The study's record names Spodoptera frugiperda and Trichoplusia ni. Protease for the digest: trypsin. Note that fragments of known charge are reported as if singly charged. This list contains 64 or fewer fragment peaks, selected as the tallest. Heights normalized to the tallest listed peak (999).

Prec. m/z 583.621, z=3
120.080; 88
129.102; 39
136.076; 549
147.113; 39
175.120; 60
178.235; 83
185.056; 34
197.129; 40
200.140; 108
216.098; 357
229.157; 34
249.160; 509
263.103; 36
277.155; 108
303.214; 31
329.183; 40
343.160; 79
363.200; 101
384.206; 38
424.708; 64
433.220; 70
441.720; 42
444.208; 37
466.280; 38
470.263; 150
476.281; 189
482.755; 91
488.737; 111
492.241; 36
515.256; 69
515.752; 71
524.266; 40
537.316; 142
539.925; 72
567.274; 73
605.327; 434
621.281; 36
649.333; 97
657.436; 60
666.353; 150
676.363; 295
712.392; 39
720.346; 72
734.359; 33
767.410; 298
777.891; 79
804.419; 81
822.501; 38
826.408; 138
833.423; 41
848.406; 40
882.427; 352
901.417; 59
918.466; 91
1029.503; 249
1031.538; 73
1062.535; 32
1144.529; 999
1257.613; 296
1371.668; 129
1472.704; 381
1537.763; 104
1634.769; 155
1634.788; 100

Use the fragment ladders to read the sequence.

The precursor has m/z 583.621 and charge 3+, which gives a neutral mass of 1747.841 Da.

y series | from C-terminus | start H2O + H+ (19.018):
y1 147.113: +128.095 = K
y2 303.214: +156.101 = R
y3 466.280: +163.066 = Y
y4 537.316: +71.036 = A
y5 666.353: +129.037 = E
y6 767.410: +101.057 = T
y7 882.427: +115.017 = D
y8 1029.503: +147.076 = F
y9 1144.529: +115.026 = D
y10 1257.613: +113.084 = L/I
y11 1371.668: +114.055 = N
y12 1472.704: +101.036 = T
Delta (MH+ - last y): 276.14 = a gap that fits L/I + Y (order open)

The b series goes from the N-terminus, and its starting value is a proton (1.007):
b2 277.155: +276.148 = a gap that fits L/I + Y (order open)
b4 492.241: +215.086 = a gap that fits N + T, or Q + S (order open)
b5 605.327: +113.086 = L/I
b6 720.346: +115.019 = D

Partial sequence: [gap 276.148]TNLDFDTEAYRK. Any L could be I.

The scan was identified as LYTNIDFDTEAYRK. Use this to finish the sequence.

The gap of 276.148 is LY, calculated 276.147.
Calculated mass 1747.842 Da; observed 1747.841 Da.

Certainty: confident, 99%
Annotation: 1144.529 is y9 | 136.076 is imm Y | 249.160 is a2 | 605.327 is b5 | 1472.704 is y12 | 216.098 is internal-TN | 882.427 is y7 | 767.410 is y6 | 1257.613 is y10 | 1029.503 is y8 | 666.353 is y5 | 537.316 is y4 | 1371.668 is y11 | 277.155 is b2 | 649.333 is y5-NH3 | 120.080 is imm F | 343.160 is internal-NID | 720.346 is b6 | 515.256 is y8 2+ | 441.720 is y7 2+ | 329.183 is internal-TNI | 129.102 is y1-H2O | 147.113 is y1 | 384.206 is y6 2+ | 466.280 is y3 | 444.208 is internal-TNID | 263.103 is internal-DF | 492.241 is b4 | 303.214 is y2